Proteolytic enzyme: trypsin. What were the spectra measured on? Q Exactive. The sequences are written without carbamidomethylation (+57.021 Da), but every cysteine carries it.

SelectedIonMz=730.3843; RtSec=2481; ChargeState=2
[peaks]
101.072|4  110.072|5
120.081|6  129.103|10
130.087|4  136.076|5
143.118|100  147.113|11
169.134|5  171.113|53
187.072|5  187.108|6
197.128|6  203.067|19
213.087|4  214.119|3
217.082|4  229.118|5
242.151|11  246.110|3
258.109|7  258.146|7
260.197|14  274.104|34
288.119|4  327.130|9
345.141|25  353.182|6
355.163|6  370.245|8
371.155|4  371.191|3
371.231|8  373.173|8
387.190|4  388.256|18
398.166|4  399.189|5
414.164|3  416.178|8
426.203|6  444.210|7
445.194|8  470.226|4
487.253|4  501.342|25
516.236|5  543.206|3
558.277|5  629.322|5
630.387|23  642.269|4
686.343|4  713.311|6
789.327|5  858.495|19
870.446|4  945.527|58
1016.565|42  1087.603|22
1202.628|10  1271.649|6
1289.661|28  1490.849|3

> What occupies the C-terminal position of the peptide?
K, that is, lysine.

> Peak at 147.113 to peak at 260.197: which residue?
That is a gap of 113.084, so it matches leucine or isoleucine (L/I) (residue mass 113.084).

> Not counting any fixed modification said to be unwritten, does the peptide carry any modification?
No, none to report.

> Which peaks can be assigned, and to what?
101.072 imm(Q), 129.103 y1-18, 130.087 y1-17, 143.118 a2, 147.113 y1, 171.113 b2, 187.072 DA internal, 187.108 VS internal, 203.067 SD internal, 217.082 SE internal, 229.118 EV internal, 242.151 LQ internal, 258.109 DAA internal, 258.146 b3, 260.197 y2, 274.104 SDA internal, 288.119 ASE internal, 345.141 SDAA internal, 353.182 ELQ-18 internal, 355.163 b4-18, 370.245 y3-18, 371.191 ELQ internal, 371.231 y3-17, 373.173 b4, 387.190 ASEV internal, 388.256 y3, 426.203 b5-18, 444.210 b5, 445.194 SEVE internal, 501.342 y4, 630.387 y5, 713.311 b8-18, 858.495 y7, 945.527 y8, 1016.565 y9, 1087.603 y10, 1202.628 y11, 1271.649 y12-18, 1289.661 y12

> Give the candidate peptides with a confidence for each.
AVSDAASEVELQLK
Certainty: 0.99

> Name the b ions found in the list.
b2, b3, b4 and b5.

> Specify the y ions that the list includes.
y1, y2, y3, y4, y5, y7, y8, y9, y10, y11 and y12.